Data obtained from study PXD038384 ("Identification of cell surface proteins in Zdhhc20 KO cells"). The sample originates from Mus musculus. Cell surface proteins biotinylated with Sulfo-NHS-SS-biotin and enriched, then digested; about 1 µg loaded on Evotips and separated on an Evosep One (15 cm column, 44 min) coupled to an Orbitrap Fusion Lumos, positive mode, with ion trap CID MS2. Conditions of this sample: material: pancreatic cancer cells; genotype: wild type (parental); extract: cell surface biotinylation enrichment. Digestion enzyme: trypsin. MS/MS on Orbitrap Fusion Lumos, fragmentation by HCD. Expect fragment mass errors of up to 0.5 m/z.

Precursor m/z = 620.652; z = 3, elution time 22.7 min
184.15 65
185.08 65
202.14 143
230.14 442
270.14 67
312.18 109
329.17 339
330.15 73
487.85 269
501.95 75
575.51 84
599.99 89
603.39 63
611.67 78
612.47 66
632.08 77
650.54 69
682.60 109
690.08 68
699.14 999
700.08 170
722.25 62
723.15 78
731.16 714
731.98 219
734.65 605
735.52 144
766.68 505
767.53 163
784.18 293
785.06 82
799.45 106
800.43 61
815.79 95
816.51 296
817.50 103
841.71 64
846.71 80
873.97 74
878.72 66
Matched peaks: 816.51 -> y6, 501.95 -> y8²⁺ +SV, 575.51 -> y9²⁺ +M(+15.99), 632.08 -> y10²⁺ +L, 682.60 -> y11²⁺ +T, 731.16 -> y12²⁺ +P, 487.85 -> y12³⁺, 766.68 -> y13²⁺ +A, 815.79 -> y14²⁺ +V, 230.14 -> b2 +ND, 329.17 -> b3 +V, 799.45 -> y6-NH3, 312.18 -> b3-NH3, 202.14 -> a2, 800.43 -> y6-NH3 iso1, 817.50 -> y6 iso1
Peptide candidates:
  NDVAPTLM(+15.99)SVPQYRPR | 99%
Modified residues: oxidation on M8
Molecular formula: C80H130N24O25S
Calculated mass: 1858.9360 Da
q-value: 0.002
Organism: Mus musculus
Neutral mass: 1858.934 Da
Residues whose order the peaks leave open: N1-D2, S9-V10, P11-R16